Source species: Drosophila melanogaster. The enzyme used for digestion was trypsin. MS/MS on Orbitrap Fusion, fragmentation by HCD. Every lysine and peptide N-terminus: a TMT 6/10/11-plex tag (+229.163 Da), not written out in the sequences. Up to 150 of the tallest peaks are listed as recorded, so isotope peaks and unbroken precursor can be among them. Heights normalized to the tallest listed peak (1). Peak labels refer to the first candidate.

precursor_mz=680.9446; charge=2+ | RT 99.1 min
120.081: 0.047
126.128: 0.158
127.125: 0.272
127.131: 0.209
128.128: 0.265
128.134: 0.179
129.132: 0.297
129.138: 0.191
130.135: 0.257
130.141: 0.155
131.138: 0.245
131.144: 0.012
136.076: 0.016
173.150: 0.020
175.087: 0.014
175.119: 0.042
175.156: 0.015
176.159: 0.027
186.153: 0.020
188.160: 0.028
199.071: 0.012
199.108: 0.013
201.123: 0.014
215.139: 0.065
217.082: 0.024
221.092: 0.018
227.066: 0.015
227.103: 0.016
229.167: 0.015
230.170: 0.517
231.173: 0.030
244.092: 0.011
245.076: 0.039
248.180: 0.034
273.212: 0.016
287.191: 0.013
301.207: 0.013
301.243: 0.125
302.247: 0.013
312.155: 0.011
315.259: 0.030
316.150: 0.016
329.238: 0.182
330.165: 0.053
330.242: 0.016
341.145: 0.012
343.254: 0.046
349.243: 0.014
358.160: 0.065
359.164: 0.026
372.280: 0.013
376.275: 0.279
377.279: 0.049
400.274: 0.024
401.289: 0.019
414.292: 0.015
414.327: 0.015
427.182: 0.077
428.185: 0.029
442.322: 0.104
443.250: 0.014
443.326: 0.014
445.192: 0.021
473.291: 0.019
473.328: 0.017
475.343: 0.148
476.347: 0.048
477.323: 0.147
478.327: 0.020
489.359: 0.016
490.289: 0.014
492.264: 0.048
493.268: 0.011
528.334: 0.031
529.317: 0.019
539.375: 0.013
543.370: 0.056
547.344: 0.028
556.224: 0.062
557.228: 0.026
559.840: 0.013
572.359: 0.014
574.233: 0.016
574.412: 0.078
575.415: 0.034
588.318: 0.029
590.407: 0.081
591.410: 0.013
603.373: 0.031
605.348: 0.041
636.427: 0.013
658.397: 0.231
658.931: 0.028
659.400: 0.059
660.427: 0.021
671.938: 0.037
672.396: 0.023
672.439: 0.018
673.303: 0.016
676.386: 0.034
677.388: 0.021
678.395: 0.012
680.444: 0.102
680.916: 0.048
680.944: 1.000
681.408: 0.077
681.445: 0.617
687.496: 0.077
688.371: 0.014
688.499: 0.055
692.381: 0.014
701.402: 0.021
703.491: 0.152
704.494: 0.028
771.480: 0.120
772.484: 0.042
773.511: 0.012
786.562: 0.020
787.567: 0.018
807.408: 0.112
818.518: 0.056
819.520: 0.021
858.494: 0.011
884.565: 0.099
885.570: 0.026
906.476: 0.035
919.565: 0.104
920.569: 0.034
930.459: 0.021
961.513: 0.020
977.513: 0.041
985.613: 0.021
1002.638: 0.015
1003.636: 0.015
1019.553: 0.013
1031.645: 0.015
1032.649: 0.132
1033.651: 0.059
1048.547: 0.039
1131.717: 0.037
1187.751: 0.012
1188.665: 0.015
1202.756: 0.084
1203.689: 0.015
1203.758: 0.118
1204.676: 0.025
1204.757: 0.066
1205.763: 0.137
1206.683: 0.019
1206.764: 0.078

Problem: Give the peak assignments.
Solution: y1+ +K at 376.275, y2+ +T at 477.323, y3+ +I at 590.407, y4+ +L at 703.491, y5+ +D at 818.518, y6+ +T at 919.565, y7+ +L at 1032.649, b1+ +V at 329.238, b2+ +L at 442.322, b3+ +T at 543.370, b4+ +D at 658.397, b5+ +L at 771.480, b6+ +I at 884.565, b7+ +T at 985.613, a1+ at 301.243, a2+ at 414.327, prec-H2O++ at 671.938, prec++ at 680.944, int(LTD-H2O) at 312.155, int(LTD) at 330.165, int(LTDL) at 443.250, tag ion at 230.170, reporter ion at 126.128, reporter ion at 127.125, reporter ion at 127.131, reporter ion at 128.128, reporter ion at 128.134, reporter ion at 129.132, reporter ion at 129.138, reporter ion at 130.135, reporter ion at 130.141, reporter ion at 131.138, reporter ion at 131.144, tag ion 13C at 231.173, a1+ 13C at 302.247, b1+ 13C at 330.242, y1+ 13C at 377.279, b2+ 13C at 443.326, y2+ 13C at 478.327, y3+ 13C at 591.410, b4+ 13C at 659.400, prec-H2O++ 13C at 672.439, prec++ 13C at 681.445, y4+ 13C at 704.494, b5+ 13C at 772.484, y5+ 13C at 819.520, b6+ 13C at 885.570, y6+ 13C at 920.569, y7+ 13C at 1033.651

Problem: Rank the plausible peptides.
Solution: {"VLTDLITK": "very strong"}

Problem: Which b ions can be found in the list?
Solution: b1, b2, b3, b4, b5, b6 and b7.